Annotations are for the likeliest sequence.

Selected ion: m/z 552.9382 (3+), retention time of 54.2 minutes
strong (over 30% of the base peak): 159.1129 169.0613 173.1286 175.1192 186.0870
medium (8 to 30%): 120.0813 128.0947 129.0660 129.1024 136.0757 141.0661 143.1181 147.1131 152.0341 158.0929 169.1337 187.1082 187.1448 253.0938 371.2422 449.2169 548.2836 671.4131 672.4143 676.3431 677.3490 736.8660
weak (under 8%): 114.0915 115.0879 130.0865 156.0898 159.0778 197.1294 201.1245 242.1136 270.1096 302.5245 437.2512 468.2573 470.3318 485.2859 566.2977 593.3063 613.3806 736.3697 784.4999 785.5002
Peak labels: 175.1192 [y1 +R]; 437.2512 [y3 +YV]; 566.2977 [y4 +E]; 736.3697 [y12²⁺]; 186.0870 [b2 +GQ]; 548.2836 [y4-H2O]; 169.0613 [b2-NH3]; 158.0929 [a2]; 120.0813 [imm. F]; 136.0757 [imm. Y]; 736.8660 [y12²⁺ 13C]
Putative peptide: GQGTEFDSLREYVR (90%)
PTMs: none
Molecular formula: C71H109N21O25
Cleavages seen: 4 of 13
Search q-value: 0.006
Precursor neutral mass: 1655.793 Da
Looks chimeric with: HDPVVQPVLGSGPILK, charge 3, m/z 552.65; its peaks: 147.1131 [y1]; 253.0938 [b2]; 449.2169 [b4]; 470.3318 [y4]; 671.4131 [y7]; 676.3431 [b6]

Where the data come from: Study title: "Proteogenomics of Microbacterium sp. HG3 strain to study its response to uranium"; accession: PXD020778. This one is from Microbacterium sp. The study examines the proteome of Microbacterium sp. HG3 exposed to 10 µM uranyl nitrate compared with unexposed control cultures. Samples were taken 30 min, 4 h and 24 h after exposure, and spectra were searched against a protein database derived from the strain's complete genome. Recorded for this sample: strain: HG3. Digested with trypsin. Instrument = Q Exactive HF.